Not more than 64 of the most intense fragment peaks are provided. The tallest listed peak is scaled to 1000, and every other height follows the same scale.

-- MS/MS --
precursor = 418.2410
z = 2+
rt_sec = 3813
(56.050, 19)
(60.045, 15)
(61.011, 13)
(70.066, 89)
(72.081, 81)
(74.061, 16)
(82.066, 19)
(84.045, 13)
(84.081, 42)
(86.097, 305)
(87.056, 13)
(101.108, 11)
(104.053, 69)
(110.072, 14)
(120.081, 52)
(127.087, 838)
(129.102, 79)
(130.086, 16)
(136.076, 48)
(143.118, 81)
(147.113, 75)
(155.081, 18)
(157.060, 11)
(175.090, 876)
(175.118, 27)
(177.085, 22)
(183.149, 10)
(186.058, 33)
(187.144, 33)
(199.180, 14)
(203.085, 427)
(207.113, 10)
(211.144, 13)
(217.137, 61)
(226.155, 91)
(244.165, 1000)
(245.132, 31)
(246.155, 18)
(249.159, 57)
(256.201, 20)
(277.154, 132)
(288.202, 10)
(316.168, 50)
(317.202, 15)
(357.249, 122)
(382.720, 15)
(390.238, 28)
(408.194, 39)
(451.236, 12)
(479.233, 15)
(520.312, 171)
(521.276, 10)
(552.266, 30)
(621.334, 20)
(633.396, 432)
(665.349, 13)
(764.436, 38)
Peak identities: 147.113 = y1; 244.165 = y2; 357.249 = y3; 520.312 = y4; 633.396 = y5; 317.202 = y5 2+; 764.436 = y6; 382.720 = y6 2+; 203.085 = b2; 316.168 = b3; 479.233 = b4; 129.102 = y1-H2O; 130.086 = y1-NH3; 226.155 = y2-H2O; 175.090 = a2; 451.236 = a4; 183.149 = internal-IP-CO; 211.144 = internal-IP; 217.137 = internal-ML-CO; 245.132 = internal-ML; 249.159 = internal-LY-CO; 277.154 = internal-LY; 390.238 = internal-LYI; 408.194 = internal-MLY; 521.276 = internal-MLYI; 70.066 = imm(P); 84.081 = imm(K-NH3); 86.097 = imm(L/I); 101.108 = imm(K); 104.053 = imm(M); 136.076 = imm(Y)
Peptide: AMLYIPK
Confidence in the match: 99%
Alternatives: none close
Formula: C40H66N8O9S
Calculated monoisotopic mass: 834.4673 Da
Precursor error: +0.1 ppm
Source protein: Hsp90-like protein (CNAG_06150, J9VVA4)
Protein's organism: Cryptococcus neoformans
Neutral mass: 834.467 Da
Order not shown by the fragments: none

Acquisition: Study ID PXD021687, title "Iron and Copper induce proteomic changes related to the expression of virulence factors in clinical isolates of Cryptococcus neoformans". Sampled organism(s): Cryptococcus neoformans VNI. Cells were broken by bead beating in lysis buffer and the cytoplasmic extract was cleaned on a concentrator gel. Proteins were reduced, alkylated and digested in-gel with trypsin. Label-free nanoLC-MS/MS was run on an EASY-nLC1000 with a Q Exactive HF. Sample conditions: strain: clinical isolate 2807 (VNI); material: cytoplasmic protein extract of yeast cells; medium: minimal medium. Peptides were generated by digestion with trypsin. Measured on Q Exactive HF.